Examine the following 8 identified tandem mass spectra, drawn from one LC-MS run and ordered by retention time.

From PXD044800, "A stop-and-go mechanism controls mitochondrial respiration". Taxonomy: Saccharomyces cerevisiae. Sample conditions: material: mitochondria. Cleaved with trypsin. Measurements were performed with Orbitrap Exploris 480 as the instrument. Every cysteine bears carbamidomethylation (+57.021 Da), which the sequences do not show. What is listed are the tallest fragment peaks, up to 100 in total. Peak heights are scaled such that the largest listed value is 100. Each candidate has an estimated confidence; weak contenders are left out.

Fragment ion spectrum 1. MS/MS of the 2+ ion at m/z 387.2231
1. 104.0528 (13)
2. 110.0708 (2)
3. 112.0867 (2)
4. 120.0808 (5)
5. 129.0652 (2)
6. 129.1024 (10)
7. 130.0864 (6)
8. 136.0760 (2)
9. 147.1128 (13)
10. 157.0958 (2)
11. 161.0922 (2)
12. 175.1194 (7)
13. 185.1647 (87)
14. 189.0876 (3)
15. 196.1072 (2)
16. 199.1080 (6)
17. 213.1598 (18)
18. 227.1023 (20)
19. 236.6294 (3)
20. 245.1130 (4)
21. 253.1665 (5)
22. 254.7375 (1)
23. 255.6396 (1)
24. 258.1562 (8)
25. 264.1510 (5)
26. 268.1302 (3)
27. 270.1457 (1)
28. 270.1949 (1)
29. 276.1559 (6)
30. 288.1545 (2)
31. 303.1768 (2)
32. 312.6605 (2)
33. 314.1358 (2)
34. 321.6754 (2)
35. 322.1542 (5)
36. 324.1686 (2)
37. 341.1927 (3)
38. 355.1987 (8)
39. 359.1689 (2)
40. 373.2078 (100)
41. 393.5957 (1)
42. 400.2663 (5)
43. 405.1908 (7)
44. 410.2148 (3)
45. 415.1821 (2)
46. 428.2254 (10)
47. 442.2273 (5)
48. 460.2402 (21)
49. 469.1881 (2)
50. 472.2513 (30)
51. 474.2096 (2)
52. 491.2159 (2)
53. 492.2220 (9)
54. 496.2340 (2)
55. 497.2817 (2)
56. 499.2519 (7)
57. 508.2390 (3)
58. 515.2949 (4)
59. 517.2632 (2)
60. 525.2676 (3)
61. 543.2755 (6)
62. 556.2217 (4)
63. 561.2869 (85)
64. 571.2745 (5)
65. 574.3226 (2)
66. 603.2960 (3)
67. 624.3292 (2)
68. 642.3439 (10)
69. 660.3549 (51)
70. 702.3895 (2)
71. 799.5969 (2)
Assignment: IVTSPEK
Probability: 0.99
Alternatives: none in contention
Modified residues: none
Chemical formula: C34H60N8O12
Ion assignments: 129.1024 y1-H2O, 130.0864 y1-NH3, 147.1128 y1, 161.0922 internal TS-CO, 185.1647 a2, 189.0876 internal TS, 199.1080 internal PE-CO, 213.1598 b2, 227.1023 internal PE, 270.1457 internal VTS-H2O, 276.1559 y2, 288.1545 internal VTS, 314.1358 internal SPE, 321.6754 y6-H2O++, 355.1987 y3-H2O, 373.2078 y3, 415.1821 internal TSPE, 442.2273 y4-H2O, 460.2402 y4, 543.2755 y5-H2O, 561.2869 y5, 642.3439 y6-H2O, 660.3549 y6
Probable second peptide in the scan: IRSDMSM[Oxidation]M[Oxidation]R [z=3] - 175.1194 y1, 270.1949 b2, 322.1542 y2, 469.1881 y3, 472.2513 b4, 556.2217 y4, 603.2960 b5

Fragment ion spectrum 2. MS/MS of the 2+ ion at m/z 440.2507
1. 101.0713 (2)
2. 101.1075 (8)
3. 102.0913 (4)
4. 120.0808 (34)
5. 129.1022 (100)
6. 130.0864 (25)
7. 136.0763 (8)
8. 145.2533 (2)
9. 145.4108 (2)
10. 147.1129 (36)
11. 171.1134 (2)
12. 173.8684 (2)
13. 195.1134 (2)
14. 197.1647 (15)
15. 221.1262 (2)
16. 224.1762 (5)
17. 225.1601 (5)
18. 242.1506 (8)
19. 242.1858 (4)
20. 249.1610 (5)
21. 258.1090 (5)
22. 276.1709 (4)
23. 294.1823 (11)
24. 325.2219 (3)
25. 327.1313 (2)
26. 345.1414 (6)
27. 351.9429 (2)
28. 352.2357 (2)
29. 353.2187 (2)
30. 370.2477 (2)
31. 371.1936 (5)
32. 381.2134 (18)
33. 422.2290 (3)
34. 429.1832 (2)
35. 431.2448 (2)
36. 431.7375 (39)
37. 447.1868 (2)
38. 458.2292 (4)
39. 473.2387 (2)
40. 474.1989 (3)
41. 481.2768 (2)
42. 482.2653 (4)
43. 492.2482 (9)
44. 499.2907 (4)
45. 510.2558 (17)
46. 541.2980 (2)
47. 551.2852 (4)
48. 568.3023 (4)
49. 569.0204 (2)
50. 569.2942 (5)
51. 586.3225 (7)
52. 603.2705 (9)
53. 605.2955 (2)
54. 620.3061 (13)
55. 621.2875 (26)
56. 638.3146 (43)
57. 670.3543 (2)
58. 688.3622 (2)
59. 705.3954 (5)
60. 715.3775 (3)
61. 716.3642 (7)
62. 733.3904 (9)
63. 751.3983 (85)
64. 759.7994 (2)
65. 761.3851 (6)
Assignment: KLQESFK
Probability: 0.99
Alternatives: none in contention
Modified residues: none
Chemical formula: C40H66N10O12
Ion assignments: 101.0713 imm. Q, 101.1075 a1, 120.0808 imm. F, 129.1022 y1-H2O, 130.0864 y1-NH3, 147.1129 y1, 224.1762 b2-H2O, 225.1601 b2-NH3, 242.1506 internal LQ, 242.1858 b2, 258.1090 internal QE, 276.1709 y2-H2O, 294.1823 y2, 327.1313 internal QES-H2O, 345.1414 internal QES, 352.2357 b3-H2O, 353.2187 b3-NH3, 370.2477 b3, 371.1936 internal LQE, 381.2134 y3, 431.2448 parent-H2O++, 431.7375 parent-NH3++, 481.2768 b4-H2O, 482.2653 b4-NH3, 492.2482 y4-H2O, 499.2907 b4, 510.2558 y4, 568.3023 b5-H2O, 569.2942 b5-NH3, 586.3225 b5, 620.3061 y5-H2O, 621.2875 y5-NH3, 638.3146 y5, 705.3954 a6, 715.3775 b6-H2O, 716.3642 b6-NH3, 733.3904 b6, 751.3983 y6

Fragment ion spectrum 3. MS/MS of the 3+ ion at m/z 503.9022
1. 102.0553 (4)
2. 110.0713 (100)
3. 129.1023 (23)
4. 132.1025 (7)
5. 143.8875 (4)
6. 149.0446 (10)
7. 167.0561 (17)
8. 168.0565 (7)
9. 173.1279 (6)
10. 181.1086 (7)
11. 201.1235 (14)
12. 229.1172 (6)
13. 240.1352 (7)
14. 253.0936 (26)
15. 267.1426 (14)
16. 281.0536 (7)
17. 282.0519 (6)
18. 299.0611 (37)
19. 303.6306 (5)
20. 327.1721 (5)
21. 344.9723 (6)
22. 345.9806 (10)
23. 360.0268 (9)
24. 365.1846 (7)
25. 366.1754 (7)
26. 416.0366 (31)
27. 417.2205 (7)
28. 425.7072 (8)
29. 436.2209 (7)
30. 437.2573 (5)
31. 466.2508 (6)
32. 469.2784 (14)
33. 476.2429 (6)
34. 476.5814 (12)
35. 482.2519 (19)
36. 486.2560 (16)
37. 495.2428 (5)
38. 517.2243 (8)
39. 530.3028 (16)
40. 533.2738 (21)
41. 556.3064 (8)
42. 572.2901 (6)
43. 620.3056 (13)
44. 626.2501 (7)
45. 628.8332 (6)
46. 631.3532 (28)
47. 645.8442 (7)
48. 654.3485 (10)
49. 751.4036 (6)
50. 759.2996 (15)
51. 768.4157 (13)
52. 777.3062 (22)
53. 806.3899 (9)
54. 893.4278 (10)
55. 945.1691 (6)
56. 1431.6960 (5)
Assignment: EMKGDTDISPAAM[Oxidation]K
Probability: 0.90
Alternatives: none in contention
Modified residues: oxidation on M13
Chemical formula: C61H104N16O24S2
Ion assignments: 102.0553 a1, 129.1023 y1-H2O, 267.1426 y5++, 365.1846 y3, 436.2209 y4, 469.2784 y5-CH4SO, 533.2738 y5, 556.3064 y6-CH4SO, 620.3056 y6, 759.2996 b7-H2O, 777.3062 b7
Probable second peptide in the scan: HDLVM[Oxidation]QHTLQNR [z=3] - 253.0936 b2, 366.1754 b3, 417.2205 y3, 530.3028 y4, 631.3532 y5

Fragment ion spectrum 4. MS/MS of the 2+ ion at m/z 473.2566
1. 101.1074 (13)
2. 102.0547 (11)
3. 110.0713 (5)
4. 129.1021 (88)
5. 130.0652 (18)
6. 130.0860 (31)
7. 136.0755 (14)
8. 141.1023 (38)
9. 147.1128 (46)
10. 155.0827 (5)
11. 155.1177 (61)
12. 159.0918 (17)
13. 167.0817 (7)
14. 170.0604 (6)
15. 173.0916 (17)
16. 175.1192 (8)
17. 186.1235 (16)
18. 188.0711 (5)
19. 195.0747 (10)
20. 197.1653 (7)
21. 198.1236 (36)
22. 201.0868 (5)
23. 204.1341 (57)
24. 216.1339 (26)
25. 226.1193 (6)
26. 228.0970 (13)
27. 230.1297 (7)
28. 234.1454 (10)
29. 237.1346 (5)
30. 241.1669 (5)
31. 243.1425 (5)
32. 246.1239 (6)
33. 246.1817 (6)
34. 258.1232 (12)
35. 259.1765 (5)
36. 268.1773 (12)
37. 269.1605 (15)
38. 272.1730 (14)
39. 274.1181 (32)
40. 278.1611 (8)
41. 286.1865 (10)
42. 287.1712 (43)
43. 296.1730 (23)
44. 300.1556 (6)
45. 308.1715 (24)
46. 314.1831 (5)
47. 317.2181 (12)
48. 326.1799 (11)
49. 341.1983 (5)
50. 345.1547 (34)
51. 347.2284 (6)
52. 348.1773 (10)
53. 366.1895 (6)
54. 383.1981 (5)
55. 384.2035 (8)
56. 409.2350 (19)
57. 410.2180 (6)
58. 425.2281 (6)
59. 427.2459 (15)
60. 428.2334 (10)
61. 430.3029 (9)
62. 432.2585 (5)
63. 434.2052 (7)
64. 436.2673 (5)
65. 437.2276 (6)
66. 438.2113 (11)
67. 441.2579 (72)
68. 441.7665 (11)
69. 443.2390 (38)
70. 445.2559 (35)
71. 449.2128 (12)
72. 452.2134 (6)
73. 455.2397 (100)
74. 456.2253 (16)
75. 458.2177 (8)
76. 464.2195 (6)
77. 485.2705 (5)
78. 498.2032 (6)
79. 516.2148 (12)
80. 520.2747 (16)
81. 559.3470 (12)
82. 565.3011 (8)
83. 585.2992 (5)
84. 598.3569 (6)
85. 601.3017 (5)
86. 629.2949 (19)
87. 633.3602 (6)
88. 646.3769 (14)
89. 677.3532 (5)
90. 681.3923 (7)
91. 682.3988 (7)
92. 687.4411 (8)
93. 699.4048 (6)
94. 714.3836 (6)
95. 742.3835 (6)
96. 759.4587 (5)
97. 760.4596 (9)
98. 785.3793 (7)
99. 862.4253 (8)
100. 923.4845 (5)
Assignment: [Gln->pyro-Glu]-QM[Oxidation]KELIGK
Probability: 0.99
Alternatives: none in contention
Modified residues: cyclisation to pyroglutamate on the N-terminus and oxidation on M2
Chemical formula: C41H72N10O13S
Ion assignments: 101.1074 imm. K, 102.0547 imm. E, 129.1021 y1-H2O, 130.0860 y1-NH3, 147.1128 y1, 186.1235 y2-H2O, 195.0747 b2-CH4SO, 204.1341 y2, 317.2181 y3, 430.3029 y4, 441.2579 parent-CH4SO++, 452.2134 b4-CH4SO, 498.2032 b4-H2O, 516.2148 b4, 559.3470 y5, 565.3011 b5-CH4SO, 601.3017 a5, 629.2949 b5, 687.4411 y6, 714.3836 a6, 742.3835 b6

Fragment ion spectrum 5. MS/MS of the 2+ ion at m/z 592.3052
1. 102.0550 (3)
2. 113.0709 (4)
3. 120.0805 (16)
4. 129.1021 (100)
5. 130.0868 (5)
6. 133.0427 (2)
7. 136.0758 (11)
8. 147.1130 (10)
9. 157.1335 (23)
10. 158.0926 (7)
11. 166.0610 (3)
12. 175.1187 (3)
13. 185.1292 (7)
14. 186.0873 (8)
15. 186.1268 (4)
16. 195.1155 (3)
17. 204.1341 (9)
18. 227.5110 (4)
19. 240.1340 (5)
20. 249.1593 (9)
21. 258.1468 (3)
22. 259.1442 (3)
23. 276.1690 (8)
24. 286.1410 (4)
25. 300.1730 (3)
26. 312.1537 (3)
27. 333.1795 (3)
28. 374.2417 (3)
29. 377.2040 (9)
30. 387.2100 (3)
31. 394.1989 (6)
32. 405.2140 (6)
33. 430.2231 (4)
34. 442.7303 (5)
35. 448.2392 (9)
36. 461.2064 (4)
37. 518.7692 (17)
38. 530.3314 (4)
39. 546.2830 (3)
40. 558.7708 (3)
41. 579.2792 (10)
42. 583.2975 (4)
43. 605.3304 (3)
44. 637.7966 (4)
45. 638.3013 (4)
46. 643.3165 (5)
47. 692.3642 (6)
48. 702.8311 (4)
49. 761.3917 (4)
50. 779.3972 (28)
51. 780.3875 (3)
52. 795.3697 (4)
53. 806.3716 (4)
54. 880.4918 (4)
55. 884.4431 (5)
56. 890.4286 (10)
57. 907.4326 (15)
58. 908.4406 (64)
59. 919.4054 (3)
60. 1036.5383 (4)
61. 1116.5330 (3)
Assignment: FKESLMATEK
Probability: 0.99
Alternatives: none in contention
Modified residues: none
Chemical formula: C52H86N12O17S
Ion assignments: 102.0550 imm. E, 120.0805 imm. F, 129.1021 y1-H2O, 130.0868 y1-NH3, 147.1130 y1, 258.1468 y2-H2O, 259.1442 b2-NH3, 276.1690 b2, 377.2040 y3, 405.2140 b3, 430.2231 y4-H2O, 448.2392 y4, 461.2064 internal ESLM, 518.7692 y9++, 579.2792 y5, 583.2975 parent-H2O++, 605.3304 b5, 692.3642 y6, 761.3917 y7-H2O, 779.3972 y7, 908.4406 b8, 1036.5383 y9

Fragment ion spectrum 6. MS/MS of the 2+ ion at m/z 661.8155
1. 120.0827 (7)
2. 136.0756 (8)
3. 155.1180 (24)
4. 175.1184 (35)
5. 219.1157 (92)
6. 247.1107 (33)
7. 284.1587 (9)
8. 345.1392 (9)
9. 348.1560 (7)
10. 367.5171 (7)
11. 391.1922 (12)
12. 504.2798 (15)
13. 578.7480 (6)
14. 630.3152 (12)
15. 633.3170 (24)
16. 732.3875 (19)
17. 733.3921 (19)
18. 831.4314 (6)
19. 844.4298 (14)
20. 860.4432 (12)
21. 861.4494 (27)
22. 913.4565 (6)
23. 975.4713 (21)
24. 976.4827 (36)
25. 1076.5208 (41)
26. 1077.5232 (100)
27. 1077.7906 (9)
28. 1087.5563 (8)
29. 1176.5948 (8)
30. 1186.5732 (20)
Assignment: M[Oxidation]VTDQVELTDR
Probability: 0.99
Alternatives: none in contention
Modified residues: oxidation on M1
Chemical formula: C53H91N15O22S
Ion assignments: 175.1184 y1, 219.1157 a2, 247.1107 b2, 284.1587 b3-CH4SO, 345.1392 internal TDQ, 348.1560 b3, 391.1922 y3, 504.2798 y4, 633.3170 y5, 732.3875 y6, 860.4432 y7, 975.4713 y8, 1076.5208 y9

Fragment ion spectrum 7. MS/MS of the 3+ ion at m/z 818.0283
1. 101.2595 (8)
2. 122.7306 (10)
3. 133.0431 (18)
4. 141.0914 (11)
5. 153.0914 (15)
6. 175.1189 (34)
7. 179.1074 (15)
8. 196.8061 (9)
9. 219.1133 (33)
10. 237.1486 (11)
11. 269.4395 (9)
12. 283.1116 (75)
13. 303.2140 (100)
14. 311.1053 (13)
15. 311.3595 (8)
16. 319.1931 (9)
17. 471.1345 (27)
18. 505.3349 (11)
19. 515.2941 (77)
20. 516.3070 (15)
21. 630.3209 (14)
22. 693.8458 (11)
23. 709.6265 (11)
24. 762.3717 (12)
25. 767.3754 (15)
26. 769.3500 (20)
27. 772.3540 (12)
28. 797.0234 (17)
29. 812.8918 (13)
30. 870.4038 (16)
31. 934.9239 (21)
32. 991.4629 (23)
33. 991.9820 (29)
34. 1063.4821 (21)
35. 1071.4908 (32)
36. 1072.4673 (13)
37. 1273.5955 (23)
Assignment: M[Oxidation]YCIEDTHLTQNYHDPDKR
Probability: 0.99
Alternatives: none in contention
Modified residues: oxidation on M1
Chemical formula: C103H154N30O36S2
Ion assignments: 133.0431 imm. C(cam), 175.1189 y1, 283.1116 a2, 303.2140 y2, 311.1053 b2, 471.1345 b3, 515.2941 y4, 630.3209 y5, 693.8458 y11++, 762.3717 y12++, 767.3754 y6, 812.8918 y13++, 870.4038 y14++, 934.9239 y15++, 991.4629 y16++, 1071.4908 y17++, 1273.5955 y10

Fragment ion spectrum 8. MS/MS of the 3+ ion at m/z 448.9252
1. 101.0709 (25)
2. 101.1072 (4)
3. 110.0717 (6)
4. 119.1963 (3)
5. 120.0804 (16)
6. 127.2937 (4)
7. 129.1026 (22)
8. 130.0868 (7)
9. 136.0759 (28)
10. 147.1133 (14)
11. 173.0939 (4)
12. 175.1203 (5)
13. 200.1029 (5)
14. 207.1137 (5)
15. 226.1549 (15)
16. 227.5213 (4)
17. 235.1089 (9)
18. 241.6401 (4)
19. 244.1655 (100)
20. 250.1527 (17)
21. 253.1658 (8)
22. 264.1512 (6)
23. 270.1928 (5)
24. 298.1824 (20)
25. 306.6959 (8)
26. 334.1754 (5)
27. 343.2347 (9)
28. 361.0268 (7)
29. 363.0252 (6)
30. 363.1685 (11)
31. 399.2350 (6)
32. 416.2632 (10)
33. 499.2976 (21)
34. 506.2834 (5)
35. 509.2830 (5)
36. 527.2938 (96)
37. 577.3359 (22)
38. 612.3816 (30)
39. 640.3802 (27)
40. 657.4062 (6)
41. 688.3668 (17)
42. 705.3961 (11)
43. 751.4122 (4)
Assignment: IREQIQAYVPK
Probability: 0.99
Alternatives: none in contention
Modified residues: none
Chemical formula: C61H101N17O17
Ion assignments: 101.0709 imm. Q, 101.1072 imm. K, 129.1026 y1-H2O, 130.0868 y1-NH3, 136.0759 imm. Y, 147.1133 y1, 200.1029 internal QA, 207.1137 internal AY-CO, 226.1549 y2-H2O, 235.1089 internal AY, 244.1655 y2, 253.1658 b2-NH3, 264.1512 b4++, 270.1928 b2, 334.1754 internal AYV, 343.2347 y3, 363.1685 internal QAY, 399.2350 b3, 499.2976 a4, 509.2830 b4-H2O, 527.2938 b4, 577.3359 y5, 612.3816 a5, 640.3802 b5, 688.3668 y6-NH3, 705.3961 y6, 751.4122 b6-NH3